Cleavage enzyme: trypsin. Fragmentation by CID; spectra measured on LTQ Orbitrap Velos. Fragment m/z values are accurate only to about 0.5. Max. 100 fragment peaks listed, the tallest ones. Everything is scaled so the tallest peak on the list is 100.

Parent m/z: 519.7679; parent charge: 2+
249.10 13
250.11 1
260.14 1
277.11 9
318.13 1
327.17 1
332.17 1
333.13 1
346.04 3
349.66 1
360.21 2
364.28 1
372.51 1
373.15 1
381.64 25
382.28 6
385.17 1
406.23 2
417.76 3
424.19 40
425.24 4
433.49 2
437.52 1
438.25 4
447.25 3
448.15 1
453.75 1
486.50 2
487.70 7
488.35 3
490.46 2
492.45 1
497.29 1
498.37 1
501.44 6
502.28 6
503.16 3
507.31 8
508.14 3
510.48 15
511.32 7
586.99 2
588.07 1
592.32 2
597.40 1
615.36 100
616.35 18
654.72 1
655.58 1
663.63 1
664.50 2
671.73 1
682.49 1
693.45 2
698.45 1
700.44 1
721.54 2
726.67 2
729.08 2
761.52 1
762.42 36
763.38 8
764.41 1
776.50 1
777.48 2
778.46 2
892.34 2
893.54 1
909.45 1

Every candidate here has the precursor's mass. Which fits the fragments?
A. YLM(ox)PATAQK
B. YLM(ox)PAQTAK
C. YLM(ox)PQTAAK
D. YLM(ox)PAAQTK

YLM(ox)PATAQK, choice A. Matched b and y fragment ions: 13 for A, 10 for B, 8 for C and 11 for D.

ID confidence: 99%
Ion assignments: 249.10 a2, 277.11 b2, 381.64 y7^2+, 406.23 b3-H2O, 424.19 b3, 425.24 b3 iso1, 438.25 y8^2+, 447.25 y4, 448.15 y4 iso1, 510.48 prec-H2O^2+, 615.36 y6, 616.35 y6 iso1, 693.45 b6, 762.42 y7, 763.38 y7 iso1, 892.34 b8, 893.54 b8 iso1